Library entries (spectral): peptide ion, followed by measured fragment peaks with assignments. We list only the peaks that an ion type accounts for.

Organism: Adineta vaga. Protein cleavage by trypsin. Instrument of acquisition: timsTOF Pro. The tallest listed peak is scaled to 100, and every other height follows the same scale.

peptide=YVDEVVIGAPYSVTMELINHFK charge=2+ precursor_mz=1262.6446
229.119 4 internal-EV
245.078 7 internal-DE
326.134 4 internal-VDE-H2O
344.143 11 internal-VDE
507.208 43 b4
545.281 14 y4
588.266 11 b5-H2O
606.276 78 b5
677.349 8 a6
687.341 5 b6-H2O
705.345 100 b6
771.455 5 y6
789.902 9 y13^2+
818.428 77 b7
875.452 29 b8
910.474 6 y16^2+
918.488 4 a9
946.488 59 b9
960.010 5 y17^2+
960.516 10 y17^2+ M+1
1074.068 4 y19^2+
1131.568 6 y20^2+
1132.580 14 y9
1253.629 5 parent-H2O^2+
1578.800 11 y13
Certainty: secure, 99%

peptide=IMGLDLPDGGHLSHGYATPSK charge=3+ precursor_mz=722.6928
245.132 4 b2
286.141 12 internal-GLD
302.155 24 b3
331.196 20 y3
387.243 12 a4
415.236 4 b4
417.182 13 internal-MGLD
432.245 5 y4
502.268 10 a5
503.281 8 y5
512.252 3 b5-H2O
530.260 22 b5
599.301 4 y11^2+
615.358 9 a6
641.320 5 y19^3+
643.349 5 b6
656.329 11 y13^2+
685.002 9 y20^3+
685.335 21 y20^3+ M+1
713.839 7 y14^2+
753.361 7 y15-H2O^2+
762.366 100 y15^2+
809.906 5 y16-H2O^2+
818.908 14 y16^2+
819.409 24 y16^2+ M+1
860.426 3 y8
867.921 5 b17^2+
876.423 44 y17^2+
932.967 8 y18^2+
947.464 9 y9
948.463 10 y9 M+1
952.470 6 y19-H2O^2+
952.967 8 y19-NH3^2+
961.475 83 y19^2+
1026.993 22 y20^2+
1060.544 6 y10
Certainty: secure, 99%

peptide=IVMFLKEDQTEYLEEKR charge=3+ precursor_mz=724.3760
279.114 12 internal-MF
303.216 14 y2
359.156 7 internal-QTE
419.232 7 y6^2+
491.269 16 b4
534.266 7 y8^2+
561.299 27 y4
594.316 14 b10-H2O^2+
658.832 6 b11-H2O^2+
674.386 61 y5
720.339 8 y11^2+
784.386 31 y12^2+
837.446 50 y6
840.927 41 y13^2+
914.463 23 y14^2+
914.961 36 y14^2+ M+1
966.497 32 y7
976.524 9 b8
979.981 100 y15^2+
1029.516 21 y16^2+
1067.541 15 y8
1104.575 7 b9
1439.656 6 y11
Certainty: secure, 99%